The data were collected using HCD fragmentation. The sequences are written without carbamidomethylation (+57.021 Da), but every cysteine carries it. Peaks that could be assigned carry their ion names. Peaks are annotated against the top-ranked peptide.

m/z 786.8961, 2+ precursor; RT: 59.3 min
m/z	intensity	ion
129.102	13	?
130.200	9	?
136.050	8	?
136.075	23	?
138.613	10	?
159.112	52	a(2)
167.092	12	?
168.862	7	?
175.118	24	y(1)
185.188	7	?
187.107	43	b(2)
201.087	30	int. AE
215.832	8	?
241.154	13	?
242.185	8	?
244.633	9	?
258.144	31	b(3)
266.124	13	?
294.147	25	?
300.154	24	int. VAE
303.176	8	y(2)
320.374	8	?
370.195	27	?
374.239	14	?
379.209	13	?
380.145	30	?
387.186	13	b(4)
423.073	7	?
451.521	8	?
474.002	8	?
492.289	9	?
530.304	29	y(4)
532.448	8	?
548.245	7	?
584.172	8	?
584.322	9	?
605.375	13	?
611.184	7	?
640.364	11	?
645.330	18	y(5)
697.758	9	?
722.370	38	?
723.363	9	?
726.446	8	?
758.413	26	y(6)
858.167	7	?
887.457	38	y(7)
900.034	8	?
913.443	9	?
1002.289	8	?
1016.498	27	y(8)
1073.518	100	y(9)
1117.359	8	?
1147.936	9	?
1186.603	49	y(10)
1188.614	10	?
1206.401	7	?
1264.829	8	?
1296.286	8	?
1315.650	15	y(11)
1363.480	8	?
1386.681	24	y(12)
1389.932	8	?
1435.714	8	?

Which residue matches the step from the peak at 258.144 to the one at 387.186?
The separation is 129.042, consistent with glutamate (E) at residue mass 129.043.

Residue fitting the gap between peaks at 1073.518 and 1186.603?
The peaks are 113.085 apart, matching leucine or isoleucine (L/I) with residue mass 113.084.

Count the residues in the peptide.
The peptide is 14 residues long.

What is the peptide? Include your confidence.
#1 SVAELGEQ[Deamidated]IDNLQR | 99%